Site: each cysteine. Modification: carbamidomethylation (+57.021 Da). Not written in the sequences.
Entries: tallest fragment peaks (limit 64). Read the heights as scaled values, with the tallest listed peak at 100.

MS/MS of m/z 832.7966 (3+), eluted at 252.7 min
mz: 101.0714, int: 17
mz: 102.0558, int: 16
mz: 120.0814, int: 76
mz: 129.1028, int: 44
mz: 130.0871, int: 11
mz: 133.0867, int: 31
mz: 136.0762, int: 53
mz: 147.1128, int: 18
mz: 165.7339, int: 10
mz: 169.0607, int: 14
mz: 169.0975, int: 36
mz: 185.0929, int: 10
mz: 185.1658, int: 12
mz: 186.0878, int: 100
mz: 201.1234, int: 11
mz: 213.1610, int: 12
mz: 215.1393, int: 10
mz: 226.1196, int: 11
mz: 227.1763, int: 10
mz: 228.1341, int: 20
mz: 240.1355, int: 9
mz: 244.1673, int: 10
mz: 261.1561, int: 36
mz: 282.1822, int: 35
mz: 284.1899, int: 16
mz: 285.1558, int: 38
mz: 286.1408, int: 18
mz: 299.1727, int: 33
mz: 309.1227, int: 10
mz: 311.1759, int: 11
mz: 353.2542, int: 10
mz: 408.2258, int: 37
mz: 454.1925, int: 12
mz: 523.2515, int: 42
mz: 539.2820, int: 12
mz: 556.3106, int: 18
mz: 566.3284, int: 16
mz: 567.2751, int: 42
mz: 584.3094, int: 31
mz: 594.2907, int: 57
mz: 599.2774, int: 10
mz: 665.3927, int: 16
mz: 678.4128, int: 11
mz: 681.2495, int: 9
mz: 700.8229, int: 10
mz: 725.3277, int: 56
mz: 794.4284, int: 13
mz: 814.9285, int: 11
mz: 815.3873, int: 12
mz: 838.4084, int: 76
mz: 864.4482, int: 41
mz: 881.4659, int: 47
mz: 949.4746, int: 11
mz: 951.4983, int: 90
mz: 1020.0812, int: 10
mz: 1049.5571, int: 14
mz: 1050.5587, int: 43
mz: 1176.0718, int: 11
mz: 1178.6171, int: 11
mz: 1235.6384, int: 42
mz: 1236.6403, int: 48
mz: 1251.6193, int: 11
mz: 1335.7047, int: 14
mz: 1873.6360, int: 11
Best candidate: ANLGDLPSLPALVGQVLLMADFNK - 99%
PTMs: none; Chemical formula: C113H186N28O33S; Calculated mass: 2495.3458 Da; Share of listed intensity explained: 77%; Cleavages seen: 16 of 23; Organism: Homo sapiens; Stretches of unproven order: A1-N2, G4-L6, P7-L9, P10-A11, L12-V13
Assigned peaks: 101.07: imm Q, 120.08: imm F, 129.10: y1-H2O+, 130.09: y1-NH3+, 147.11: y1+, 169.06: b2-NH3+, 169.10: internal PA, 185.09: internal PS, 185.17: internal LV-CO, 186.09: b2+, 201.12: internal SL, 213.16: internal LV, 227.18: internal LL, 228.13: internal NL, 261.16: y2+, 282.18: internal LPA, 285.16: internal NLG, 286.14: internal LGD, 299.17: b3+, 408.23: y3+, 454.19: b5-NH3+, 523.25: y4+, 556.31: a6+, 566.33: internal PALVGQ, 567.28: b6-NH3+, 584.31: b6+, 594.29: y5+, 725.33: y6+, 838.41: y7+, 864.45: b9-NH3+, 881.47: b9+, 951.50: y8+, 1049.56: b11+, 1050.56: y9+, 1178.62: y10+, 1235.64: y11+, 1236.64: y11+ isotope

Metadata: The sample is from Homo sapiens. Sample details: material: cell line; strain: TOV112D. Proteolytic enzyme: trypsin. Fragmentation was carried out by HCD.